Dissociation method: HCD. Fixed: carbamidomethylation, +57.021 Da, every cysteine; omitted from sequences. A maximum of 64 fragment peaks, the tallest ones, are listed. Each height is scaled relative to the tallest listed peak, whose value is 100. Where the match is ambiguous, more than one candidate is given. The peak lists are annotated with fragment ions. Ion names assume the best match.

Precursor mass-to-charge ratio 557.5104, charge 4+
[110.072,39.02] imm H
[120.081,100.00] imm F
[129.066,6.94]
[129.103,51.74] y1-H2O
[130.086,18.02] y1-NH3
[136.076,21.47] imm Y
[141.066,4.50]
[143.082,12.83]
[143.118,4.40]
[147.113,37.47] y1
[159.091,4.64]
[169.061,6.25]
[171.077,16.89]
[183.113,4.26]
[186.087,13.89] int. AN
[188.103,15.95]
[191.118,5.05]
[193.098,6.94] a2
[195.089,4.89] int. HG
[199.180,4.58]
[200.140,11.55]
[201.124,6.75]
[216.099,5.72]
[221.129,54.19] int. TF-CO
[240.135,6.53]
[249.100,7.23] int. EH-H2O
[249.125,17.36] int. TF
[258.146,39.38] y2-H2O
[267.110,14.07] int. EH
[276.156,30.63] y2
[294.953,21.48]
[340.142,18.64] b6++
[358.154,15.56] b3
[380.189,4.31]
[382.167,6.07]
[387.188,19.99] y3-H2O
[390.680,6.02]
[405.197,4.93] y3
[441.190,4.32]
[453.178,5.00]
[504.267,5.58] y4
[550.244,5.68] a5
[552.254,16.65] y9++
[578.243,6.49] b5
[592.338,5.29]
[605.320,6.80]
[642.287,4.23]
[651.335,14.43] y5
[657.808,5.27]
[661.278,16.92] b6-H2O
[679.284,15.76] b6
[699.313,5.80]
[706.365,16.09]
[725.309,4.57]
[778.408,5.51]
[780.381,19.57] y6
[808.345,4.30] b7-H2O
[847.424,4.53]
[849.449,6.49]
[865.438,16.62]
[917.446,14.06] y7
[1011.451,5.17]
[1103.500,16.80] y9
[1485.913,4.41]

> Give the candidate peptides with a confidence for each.
GYHGYTFANLGEHEFVEEK [99%]

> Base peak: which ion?
m/z 120.081 represents imm F, namely the immonium ion of phenylalanine.

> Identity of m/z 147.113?
m/z 147.113: y1, the last residue (K), charge 1+.

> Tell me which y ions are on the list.
y1, y2, y3, y4, y5, y6, y7 and y9.